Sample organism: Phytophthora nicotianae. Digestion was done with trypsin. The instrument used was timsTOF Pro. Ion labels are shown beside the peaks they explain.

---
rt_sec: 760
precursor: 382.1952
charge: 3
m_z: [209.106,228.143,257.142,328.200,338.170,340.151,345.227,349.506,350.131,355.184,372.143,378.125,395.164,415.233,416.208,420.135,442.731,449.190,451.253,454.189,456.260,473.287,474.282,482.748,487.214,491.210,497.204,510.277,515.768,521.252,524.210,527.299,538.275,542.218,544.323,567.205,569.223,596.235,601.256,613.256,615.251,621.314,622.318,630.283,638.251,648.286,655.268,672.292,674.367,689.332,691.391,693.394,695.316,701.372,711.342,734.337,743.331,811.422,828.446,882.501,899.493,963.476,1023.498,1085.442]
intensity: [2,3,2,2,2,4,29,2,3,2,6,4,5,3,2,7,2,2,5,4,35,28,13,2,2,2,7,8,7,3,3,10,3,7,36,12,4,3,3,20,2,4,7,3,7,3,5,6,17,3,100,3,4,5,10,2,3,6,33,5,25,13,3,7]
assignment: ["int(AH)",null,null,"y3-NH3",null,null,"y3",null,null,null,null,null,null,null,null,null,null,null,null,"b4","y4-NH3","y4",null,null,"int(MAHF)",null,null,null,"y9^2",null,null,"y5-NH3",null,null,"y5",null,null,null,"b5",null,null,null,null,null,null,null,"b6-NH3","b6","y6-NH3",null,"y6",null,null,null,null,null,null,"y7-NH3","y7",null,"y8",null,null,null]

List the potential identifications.
NMAHFAQGIR - 99%

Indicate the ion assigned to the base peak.
Assignment for m/z 691.391: y6, i.e. the last 6 residues (FAQGIR), charge 1+.

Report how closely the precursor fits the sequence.
Since the calculated m/z is 382.1942, the error works out to +2.6 ppm.

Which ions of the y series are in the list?
y3, y4, y5, y6, y7, y8 and y9.

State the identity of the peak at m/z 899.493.
The signal at m/z 899.493 is annotated y8: the last 8 residues (AHFAQGIR), charge 1+.